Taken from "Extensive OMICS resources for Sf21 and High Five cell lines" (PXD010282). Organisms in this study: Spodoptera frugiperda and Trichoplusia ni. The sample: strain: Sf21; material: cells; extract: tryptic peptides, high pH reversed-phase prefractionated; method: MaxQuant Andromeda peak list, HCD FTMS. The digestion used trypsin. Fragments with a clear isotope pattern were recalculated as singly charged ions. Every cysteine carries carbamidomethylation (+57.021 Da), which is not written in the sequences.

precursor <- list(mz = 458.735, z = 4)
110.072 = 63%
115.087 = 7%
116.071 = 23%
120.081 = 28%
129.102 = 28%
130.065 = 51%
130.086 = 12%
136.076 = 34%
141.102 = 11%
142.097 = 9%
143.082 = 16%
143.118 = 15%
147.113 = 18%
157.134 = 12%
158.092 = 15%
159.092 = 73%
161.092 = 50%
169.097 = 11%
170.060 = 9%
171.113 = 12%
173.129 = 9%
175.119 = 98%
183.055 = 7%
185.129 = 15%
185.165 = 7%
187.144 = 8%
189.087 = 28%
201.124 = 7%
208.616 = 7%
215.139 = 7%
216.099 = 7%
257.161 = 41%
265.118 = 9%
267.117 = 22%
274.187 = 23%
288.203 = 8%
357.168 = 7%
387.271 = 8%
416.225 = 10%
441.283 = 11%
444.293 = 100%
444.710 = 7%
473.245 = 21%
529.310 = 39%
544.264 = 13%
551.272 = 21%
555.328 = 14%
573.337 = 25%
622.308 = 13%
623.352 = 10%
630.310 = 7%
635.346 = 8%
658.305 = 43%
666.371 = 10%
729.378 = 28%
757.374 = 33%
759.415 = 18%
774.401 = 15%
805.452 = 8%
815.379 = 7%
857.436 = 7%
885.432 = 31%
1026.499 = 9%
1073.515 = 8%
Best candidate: TSPATHHNVQWEGLVR, fairly confident
Modifications: none
Elemental formula: C80H122N26O24
Matched intensity: 52%
Residues the ladder does not order: T1-S2, P3-Q10
Ions assigned: 110.072 is imm. H, 141.102 is PA-CO internal, 143.118 is GL-CO internal, 158.092 is y1-NH3, 159.092 is imm. W, 161.092 is a2, 169.097 is PA internal, 171.113 is GL internal, 175.119 is y1, 189.087 is b2, 257.161 is y2-NH3, 274.187 is y2, 387.271 is y3, 444.293 is y4, 544.264 is PATHH internal, 555.328 is y5-H2O, 573.337 is y5, 658.305 is PATHHN internal, 729.378 is y12-H2O²⁺, 759.415 is y6, 1073.515 is b10